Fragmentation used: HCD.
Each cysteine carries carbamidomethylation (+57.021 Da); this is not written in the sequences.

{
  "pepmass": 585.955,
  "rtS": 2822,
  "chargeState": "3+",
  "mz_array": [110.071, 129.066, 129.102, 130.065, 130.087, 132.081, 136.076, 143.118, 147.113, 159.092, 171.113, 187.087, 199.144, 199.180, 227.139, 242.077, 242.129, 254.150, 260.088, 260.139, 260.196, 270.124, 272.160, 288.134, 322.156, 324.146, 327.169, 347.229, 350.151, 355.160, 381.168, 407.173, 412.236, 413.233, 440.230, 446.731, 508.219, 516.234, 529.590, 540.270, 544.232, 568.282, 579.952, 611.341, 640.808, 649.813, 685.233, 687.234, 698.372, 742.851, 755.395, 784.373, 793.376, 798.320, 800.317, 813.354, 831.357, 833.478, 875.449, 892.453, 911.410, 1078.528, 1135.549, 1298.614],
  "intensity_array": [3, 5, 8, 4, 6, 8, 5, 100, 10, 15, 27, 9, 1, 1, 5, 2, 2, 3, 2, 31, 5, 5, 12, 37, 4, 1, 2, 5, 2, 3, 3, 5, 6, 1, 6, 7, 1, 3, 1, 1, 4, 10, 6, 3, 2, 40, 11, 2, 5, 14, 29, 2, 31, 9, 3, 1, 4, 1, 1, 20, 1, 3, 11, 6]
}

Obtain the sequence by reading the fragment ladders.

Converting the precursor at m/z 585.955 (3+) to neutral mass gives 1754.843 Da.

Stepping through the y ions from the C-terminus, beginning from water plus a proton (19.018):
y1 147.113: +128.095 = K
y2 260.196: +113.083 = L/I
y3 347.229: +87.033 = S
y5 611.341: +264.112 = tentatively T + Y, order unknown
y6 698.372: +87.031 = S
y7 755.395: +57.023 = G
y8 892.453: +137.058 = H
y9 1078.528: +186.075 = W
y10 1135.549: +57.021 = G
y11 1298.614: +163.065 = Y
Delta mass, final y ion to intact peptide (MH+): 457.24 = residues not identified by this step

b ladder from the N-terminus, baseline proton = 1.007:
b2 171.113: +170.106 = tentatively A + V, or G + L/I, order unknown
b3 272.160: +101.047 = T

b 272.160 plus y 1298.614 differs from the neutral mass plus two protons by 186.08 = W

These steps get as far as (170.106 Da)TWYGWHGS(264.112 Da)SLK, leaving the gaps open. L = Leu or Ile.

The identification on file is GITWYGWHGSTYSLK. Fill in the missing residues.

170.106 = GI (calculated 170.106)
264.112 = TY (calculated 264.111)
Calculated mass 1754.842 Da; observed 1754.843 Da.

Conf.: high, 99%
Peak identities: y1 (147.113), y2 (260.196), y3 (347.229), y5 (611.341), y6 (698.372), y7 (755.395), y8 (892.453), y8++ (446.731), y9 (1078.528), y10 (1135.549), y10++ (568.282), y11 (1298.614), y11++ (649.813), y12++ (742.851), y13++ (793.376), b2 (171.113), b3 (272.160), y1-H2O (129.102), y1-NH3 (130.087), y11-H2O++ (640.808), y13-H2O++ (784.373), b3-H2O (254.150), b4-H2O (440.230), a2 (143.118), p-H2O+++ (579.952), internal-TW-CO (260.139), internal-TW-H2O (270.124), internal-TW (288.134), internal-WY-CO (322.156), internal-WH (324.146), internal-WY (350.151), internal-GWH (381.168), internal-WYG (407.173), internal-TWYG (508.219), internal-YGWH (544.232), imm H (110.071), imm Y (136.076), imm W (159.092)